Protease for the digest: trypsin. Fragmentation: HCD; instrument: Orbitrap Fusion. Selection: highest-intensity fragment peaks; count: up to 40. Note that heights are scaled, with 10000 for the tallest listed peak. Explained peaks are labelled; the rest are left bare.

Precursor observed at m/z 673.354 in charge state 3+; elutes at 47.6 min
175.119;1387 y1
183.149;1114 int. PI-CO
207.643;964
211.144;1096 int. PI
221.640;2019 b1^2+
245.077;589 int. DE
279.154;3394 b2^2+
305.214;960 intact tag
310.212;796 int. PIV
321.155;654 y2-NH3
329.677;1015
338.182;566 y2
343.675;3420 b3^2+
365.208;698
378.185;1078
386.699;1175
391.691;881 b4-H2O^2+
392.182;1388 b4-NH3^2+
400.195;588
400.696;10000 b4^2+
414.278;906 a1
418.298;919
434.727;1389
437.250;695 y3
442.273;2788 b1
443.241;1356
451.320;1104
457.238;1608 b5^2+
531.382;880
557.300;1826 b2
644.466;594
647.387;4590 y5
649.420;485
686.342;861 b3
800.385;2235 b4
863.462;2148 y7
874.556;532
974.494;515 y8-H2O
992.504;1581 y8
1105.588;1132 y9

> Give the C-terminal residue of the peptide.
It is arginine (R).

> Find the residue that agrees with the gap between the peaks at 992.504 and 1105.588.
gap=113.084; residue=leucine or isoleucine (L/I); residue mass=113.084

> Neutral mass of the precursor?
From (m/z − 1.00728) × 3 we get 2017.040 Da.

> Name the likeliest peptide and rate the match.
(tmtpro)-HDENILESEPIVYR [high, 99%]